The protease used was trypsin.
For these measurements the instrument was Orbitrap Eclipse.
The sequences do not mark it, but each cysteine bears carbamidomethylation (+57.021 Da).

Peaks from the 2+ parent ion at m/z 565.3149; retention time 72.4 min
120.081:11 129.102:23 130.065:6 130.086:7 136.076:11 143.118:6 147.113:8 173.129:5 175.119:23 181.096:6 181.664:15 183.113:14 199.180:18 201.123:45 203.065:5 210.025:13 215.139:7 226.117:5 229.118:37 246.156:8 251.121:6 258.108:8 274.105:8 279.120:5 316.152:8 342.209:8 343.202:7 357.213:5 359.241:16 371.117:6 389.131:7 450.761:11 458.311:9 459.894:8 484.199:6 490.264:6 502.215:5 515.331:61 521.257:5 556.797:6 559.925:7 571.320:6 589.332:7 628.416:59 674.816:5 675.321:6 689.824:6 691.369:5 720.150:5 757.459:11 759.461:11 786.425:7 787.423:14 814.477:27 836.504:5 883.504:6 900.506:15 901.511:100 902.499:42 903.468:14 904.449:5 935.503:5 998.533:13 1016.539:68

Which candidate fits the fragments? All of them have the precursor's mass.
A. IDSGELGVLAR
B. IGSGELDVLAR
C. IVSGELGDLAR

A

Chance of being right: 0.99
Peak identities:
- 175.119: y1
- 201.123: a2
- 203.065: DS internal
- 229.118: b2
- 246.156: y2
- 274.105: SGE internal
- 316.152: b3
- 359.241: y3
- 389.131: DSGE internal
- 458.311: y4
- 484.199: b5-H2O
- 502.215: b5
- 515.331: y5
- 556.797: p-NH3++
- 628.416: y6
- 757.459: y7
- 814.477: y8
- 883.504: y9-H2O
- 901.511: y9
- 998.533: y10-H2O
- 1016.539: y10